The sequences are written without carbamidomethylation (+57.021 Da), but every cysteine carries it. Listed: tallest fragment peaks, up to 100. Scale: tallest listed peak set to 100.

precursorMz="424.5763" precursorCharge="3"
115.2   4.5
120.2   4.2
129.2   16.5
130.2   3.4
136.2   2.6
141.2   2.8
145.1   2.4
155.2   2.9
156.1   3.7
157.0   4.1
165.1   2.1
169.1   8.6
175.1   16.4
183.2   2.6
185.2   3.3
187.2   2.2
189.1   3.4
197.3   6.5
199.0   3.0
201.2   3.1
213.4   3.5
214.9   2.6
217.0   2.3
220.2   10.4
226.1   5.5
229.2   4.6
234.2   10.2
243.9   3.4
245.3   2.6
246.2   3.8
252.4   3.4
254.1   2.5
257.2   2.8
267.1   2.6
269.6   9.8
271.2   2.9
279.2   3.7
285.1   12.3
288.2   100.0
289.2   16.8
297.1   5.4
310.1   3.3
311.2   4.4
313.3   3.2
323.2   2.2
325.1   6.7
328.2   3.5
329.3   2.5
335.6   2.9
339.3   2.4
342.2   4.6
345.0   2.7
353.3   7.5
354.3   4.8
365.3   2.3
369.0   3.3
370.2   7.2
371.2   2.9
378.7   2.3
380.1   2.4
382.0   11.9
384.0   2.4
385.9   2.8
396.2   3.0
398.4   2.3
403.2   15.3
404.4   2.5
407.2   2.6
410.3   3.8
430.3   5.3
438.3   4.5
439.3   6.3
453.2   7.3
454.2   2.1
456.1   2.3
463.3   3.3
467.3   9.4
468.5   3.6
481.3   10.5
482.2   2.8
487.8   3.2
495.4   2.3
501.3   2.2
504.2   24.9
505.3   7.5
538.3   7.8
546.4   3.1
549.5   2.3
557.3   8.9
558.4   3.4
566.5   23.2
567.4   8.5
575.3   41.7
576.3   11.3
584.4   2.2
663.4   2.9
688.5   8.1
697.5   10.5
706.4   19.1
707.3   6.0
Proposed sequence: LKGAPVMATDLR
Conf.: 0.99
Could also be: none found
Molecular formula: C55H98N16O16S
Monoisotopic mass: 1270.7067 Da
Protein match: UDP-N-acetylglucosamine 1-carboxyvinyltransferase (murA, A9W480)
Neutral mass: 1270.707 Da
Assignments: y1 (175.1) | b5++ (234.2) | y2 (288.2) | b4 (370.2) | y3 (403.2) | y3 iso1 (404.4) | b5 (467.3) | b5 iso1 (468.5) | y4 (504.2) | y4 iso1 (505.3) | y5-H2O (557.3) | y5-H2O iso1 (558.4) | b6 (566.5) | b6 iso1 (567.4) | y5 (575.3) | y5 iso1 (576.3) | b7 (697.5) | y6 (706.4) | y6 iso1 (707.3)

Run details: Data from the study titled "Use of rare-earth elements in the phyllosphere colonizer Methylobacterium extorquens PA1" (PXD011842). The sample analysed here came from Methylorubrum extorquens PA1. The sample: strain: PA1; material: bacterial cells. The proteins were cleaved with trypsin. Instrument used: Orbitrap Fusion. Fragmentation used: HCD. The fragment scans are low resolution (about ±0.5 m/z).